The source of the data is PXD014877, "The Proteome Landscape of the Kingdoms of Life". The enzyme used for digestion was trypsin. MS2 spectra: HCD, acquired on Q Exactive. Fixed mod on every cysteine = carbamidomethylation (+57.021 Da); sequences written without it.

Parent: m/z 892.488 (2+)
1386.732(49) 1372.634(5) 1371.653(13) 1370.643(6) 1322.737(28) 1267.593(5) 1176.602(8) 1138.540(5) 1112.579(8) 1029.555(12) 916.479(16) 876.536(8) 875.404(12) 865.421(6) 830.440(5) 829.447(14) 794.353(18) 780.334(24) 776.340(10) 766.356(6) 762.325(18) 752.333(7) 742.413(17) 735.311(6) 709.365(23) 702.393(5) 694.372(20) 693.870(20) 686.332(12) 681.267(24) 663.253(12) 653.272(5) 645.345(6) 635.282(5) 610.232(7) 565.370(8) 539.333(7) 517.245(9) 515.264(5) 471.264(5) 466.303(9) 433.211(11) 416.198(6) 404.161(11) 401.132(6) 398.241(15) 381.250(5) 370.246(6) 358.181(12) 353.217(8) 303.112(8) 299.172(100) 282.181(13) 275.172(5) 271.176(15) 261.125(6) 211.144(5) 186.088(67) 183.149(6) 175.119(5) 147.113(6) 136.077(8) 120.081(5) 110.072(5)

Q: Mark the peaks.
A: {"147.113": "y1 +K", "275.172": "y2 +Q", "742.413": "y6", "829.447": "y7 +S", "916.479": "y8 +S", "1029.555": "y9 +L", "1176.602": "y10 +M[Oxidation]", "1386.732": "y12 +PL", "693.870": "y12^2", "186.088": "b2 +AN", "299.172": "b3 +I", "398.241": "b4 +V", "370.246": "y3-H2O", "1322.737": "y12-CH4SO", "271.176": "a3", "183.149": "internal-PL-CO", "211.144": "internal-PL", "261.125": "internal-LM[Oxidation]", "358.181": "internal-PLM[Oxidation]", "471.264": "internal-PLM[Oxidation]L", "694.372": "y12^2 iso1"}

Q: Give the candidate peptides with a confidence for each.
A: ANIVPLM[Oxidation]LSSPEQIQK [0.99]

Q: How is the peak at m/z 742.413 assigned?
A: The ion at m/z 742.413 is y6, corresponding to the last 6 residues (PEQIQK), charge 1+.

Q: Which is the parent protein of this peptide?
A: Exportin-2 (CSE1L, A0A8V0ZVB3, Gallus gallus), residues 111 to 126.

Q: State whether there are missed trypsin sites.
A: Zero missed sites.